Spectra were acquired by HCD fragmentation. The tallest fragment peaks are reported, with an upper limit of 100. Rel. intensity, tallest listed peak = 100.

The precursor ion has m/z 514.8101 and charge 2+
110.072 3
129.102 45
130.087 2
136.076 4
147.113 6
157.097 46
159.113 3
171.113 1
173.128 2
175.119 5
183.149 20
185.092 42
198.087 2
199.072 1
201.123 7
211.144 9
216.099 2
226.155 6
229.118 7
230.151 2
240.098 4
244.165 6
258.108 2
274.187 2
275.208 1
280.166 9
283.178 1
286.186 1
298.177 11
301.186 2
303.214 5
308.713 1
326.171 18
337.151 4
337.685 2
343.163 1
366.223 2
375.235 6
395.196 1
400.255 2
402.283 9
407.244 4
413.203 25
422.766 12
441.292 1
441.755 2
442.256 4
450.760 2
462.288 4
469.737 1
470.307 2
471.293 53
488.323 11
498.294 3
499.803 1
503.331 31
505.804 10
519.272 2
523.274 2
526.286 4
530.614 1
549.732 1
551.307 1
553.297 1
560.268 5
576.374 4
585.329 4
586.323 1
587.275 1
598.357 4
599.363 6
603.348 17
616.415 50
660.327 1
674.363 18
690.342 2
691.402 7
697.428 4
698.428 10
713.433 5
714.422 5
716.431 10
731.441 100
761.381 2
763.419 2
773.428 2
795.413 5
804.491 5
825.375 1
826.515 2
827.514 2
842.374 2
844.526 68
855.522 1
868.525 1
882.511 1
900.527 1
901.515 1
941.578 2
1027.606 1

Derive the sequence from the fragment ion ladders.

The precursor's neutral mass is 1027.606 Da, given m/z 514.8101 and charge 2+.

Beginning at water plus a proton (19.018), read the y ions from the C-terminus:
y1 147.113: +128.095 = K
y2 303.214: +156.101 = R
y3 402.283: +99.069 = V
y4 503.331: +101.048 = T
y5 616.415: +113.084 = L/I
y6 731.441: +115.026 = D
y7 844.526: +113.085 = L/I
y8 941.578: +97.052 = P
Remainder from the last y ion to MH+: 87.03 = S

Stepping through the b ions from the N-terminus, beginning from a proton (1.007):
b2 185.092: +184.085 = possibly P + S
b3 298.177: +113.085 = L/I
b4 413.203: +115.026 = D
b5 526.286: +113.083 = L/I
b 882.511: +356.225 = an unread stretch
The gap from the last b ion to the whole peptide (MH+, less water) is 128.09, which corresponds to K

The peptide matched here is SPLDLTVRK; its mass is calculated as 1027.603 Da. Note that the steps do not separate L from I.

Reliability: almost certain
Interpreted peaks:
y6: 731.441
y7: 844.526
y8^2+: 471.293
y5: 616.415
a2: 157.097
y1-18: 129.102
b2: 185.092
y4: 503.331
b4: 413.203
int PL-28: 183.149
int PLD: 326.171
y7^2+: 422.766
b3: 298.177
parent-18^2+: 505.804
int PL: 211.144
b3-18: 280.166
y3: 402.283
int LD: 229.118
int TV: 201.123
y1: 147.113
y6-18: 713.433
y2: 303.214
y6-17: 714.422
y8-18^2+: 462.288
b5: 526.286
a5: 498.294
b8^2+: 441.755
y7-18: 826.515
y1-17: 130.087
y8: 941.578
y6^2+: 366.223
int TV-28: 173.128
int LTVR: 470.307
y2-17: 286.186
b4-18: 395.196
y5^2+: 308.713
b8: 882.511